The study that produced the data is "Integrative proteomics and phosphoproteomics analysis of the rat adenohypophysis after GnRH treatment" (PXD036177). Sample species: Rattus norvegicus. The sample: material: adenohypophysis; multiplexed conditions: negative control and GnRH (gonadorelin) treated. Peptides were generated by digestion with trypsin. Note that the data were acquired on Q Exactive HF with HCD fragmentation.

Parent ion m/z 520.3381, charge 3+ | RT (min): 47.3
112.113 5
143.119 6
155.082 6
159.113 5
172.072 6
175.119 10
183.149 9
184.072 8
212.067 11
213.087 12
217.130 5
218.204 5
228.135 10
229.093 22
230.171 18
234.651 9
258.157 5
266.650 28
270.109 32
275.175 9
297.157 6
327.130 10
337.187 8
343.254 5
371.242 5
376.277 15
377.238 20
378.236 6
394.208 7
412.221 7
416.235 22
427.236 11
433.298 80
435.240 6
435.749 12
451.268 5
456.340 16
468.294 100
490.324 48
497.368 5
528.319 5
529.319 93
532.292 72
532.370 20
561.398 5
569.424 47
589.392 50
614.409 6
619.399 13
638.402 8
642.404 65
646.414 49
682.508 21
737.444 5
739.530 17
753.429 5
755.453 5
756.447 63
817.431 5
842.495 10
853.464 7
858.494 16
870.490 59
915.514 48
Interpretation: (tmt)-ILIIGNSSVGK(tmt)
P(correct): 0.45
Runners-up: (tmt)-LLIIGNSSVGK(tmt) (prob. 0.25); (tmt)-LLLIGNSSVGK(tmt) (prob. 0.25)
These differ only by I and L, which have the same mass.
Precursor neutral mass: 1557.992 Da
Ion assignments, assuming the first:
376.277 → y1
433.298 → y2
532.370 → y3
619.399 → y4
343.254 → b1
456.340 → b2
569.424 → b3
682.508 → b4
739.530 → b5
230.171 → intact tag
Probable second peptide in the scan: (tmt)-FLVGPDGIPIM(ox)R (3+, m/z 520.63): y1 175.119, y3 435.240, b2 490.324, y4 532.292, b3 589.392, b4 646.414, y7 817.431, b6 858.494, b7 915.514